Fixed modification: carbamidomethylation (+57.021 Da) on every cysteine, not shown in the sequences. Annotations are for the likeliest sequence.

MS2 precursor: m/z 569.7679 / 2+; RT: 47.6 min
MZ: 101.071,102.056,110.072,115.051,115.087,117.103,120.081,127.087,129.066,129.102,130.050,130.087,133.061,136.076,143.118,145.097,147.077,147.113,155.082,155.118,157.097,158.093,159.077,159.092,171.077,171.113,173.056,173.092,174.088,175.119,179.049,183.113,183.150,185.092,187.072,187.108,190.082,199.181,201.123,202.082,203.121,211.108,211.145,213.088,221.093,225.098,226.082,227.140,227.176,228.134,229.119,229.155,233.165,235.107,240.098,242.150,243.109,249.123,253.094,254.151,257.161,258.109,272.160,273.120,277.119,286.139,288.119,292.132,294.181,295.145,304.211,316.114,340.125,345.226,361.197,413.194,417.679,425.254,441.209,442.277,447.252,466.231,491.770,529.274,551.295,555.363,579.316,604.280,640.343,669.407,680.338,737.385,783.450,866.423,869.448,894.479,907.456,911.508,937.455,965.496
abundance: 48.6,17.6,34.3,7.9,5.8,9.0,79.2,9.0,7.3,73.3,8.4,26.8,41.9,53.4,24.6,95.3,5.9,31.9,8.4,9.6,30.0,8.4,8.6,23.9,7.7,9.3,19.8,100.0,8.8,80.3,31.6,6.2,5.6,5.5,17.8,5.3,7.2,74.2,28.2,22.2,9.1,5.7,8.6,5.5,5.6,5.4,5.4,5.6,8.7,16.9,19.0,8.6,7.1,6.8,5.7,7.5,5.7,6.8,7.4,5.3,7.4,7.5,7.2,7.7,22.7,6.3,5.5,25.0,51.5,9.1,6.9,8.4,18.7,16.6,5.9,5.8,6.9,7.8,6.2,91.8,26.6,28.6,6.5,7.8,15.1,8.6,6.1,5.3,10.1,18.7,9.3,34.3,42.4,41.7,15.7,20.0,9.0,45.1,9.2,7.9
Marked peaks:
| m/z | ion |
|---|---|
| 101.071 | imm Q |
| 102.056 | imm E |
| 120.081 | imm F |
| 158.093 | y1-NH3 |
| 159.092 | imm W |
| 174.088 | a2 |
| 175.119 | y1 |
| 202.082 | b2 |
| 273.120 | b3 |
| 551.295 | y4 |
| 680.338 | y5 |
| 866.423 | y6 |
| 937.455 | y7 |
Putative IDs:
* NSAWETFQR (confidence 75%)
* anything else (confidence 25%)

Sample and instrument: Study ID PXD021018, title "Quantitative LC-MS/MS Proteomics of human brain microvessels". Sample source (organism): Homo sapiens. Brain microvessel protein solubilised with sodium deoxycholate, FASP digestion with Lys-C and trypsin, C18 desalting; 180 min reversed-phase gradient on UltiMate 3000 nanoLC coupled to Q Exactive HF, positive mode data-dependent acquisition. Recorded for this sample: material: brain microvessels; extract: tryptic peptides (FASP). Digestion enzyme: trypsin. Run on Q Exactive HF, fragmented with HCD.